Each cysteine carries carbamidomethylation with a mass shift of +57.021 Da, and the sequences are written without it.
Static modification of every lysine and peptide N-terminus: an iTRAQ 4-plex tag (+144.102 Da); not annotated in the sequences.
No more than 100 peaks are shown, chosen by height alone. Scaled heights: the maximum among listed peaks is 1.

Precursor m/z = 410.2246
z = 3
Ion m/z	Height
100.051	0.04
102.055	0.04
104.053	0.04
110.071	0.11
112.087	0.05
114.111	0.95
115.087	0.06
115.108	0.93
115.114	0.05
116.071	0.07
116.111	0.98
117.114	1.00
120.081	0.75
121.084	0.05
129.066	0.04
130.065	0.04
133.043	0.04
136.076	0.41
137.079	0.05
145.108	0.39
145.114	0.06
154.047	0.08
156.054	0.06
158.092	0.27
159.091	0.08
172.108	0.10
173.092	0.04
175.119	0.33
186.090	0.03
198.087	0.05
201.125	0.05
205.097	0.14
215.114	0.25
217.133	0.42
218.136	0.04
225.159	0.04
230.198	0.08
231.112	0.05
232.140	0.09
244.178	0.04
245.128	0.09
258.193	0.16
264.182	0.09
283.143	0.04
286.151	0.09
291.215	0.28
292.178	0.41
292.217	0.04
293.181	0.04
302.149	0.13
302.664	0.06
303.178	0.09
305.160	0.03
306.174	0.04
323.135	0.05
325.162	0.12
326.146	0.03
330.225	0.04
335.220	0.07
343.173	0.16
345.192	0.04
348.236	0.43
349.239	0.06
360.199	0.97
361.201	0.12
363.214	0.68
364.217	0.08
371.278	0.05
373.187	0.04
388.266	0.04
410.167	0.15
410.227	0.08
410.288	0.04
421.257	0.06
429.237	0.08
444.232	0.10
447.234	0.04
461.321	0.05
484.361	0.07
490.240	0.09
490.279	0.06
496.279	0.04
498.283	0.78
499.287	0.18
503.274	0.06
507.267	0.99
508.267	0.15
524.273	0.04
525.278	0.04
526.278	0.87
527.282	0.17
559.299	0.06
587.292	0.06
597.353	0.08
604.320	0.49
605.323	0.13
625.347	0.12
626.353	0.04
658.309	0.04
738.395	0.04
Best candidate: FAYVPFGAGR - 99%
Chemical formula: C57[13C]3H85N14[15N]O13; Calculated mass: 1227.6522 Da; Precursor mass error: -0.2 ppm; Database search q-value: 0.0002; Observed mass: 1227.652 Da; Residues the ladder does not order: none
Annotated peaks:
175.119,y1
232.140,y2
303.178,y3
360.199,y4
507.267,y5
604.320,y6
302.664,y6²⁺
292.178,b1
363.214,b2
526.278,b3
625.347,b4
158.092,y1-NH3
215.114,y2-NH3
286.151,y3-NH3
343.173,y4-NH3
490.240,y5-NH3
587.292,y6-NH3
264.182,a1
335.220,a2
498.283,a3
597.353,a4
410.227,prec³⁺
129.066,int(GA)
205.097,int(FG)
217.133,int(PF-CO)
245.128,int(PF)
302.149,int(PFG)
373.187,int(PFGA)
112.087,immonium R-NH3
120.081,immonium F
136.076,immonium Y
145.108,intact tag
114.111,reporter ion
115.108,reporter ion
115.114,reporter ion
116.111,reporter ion
117.114,reporter ion
121.084,immonium F+i
137.079,immonium Y+i
218.136,int(PF-CO)+i
293.181,b1+i
361.201,y4+i
364.217,b2+i
499.287,a3+i
508.267,y5+i
527.282,b3+i
605.323,y6+i
626.353,b4+i

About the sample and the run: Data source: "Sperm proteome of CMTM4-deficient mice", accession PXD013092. Species of origin: Mus musculus. Conditions of this sample: material: sperm; itraq mix: Cmtm4 knockout and wild type. Protein cleavage by trypsin. The measurements were made on Q Exactive.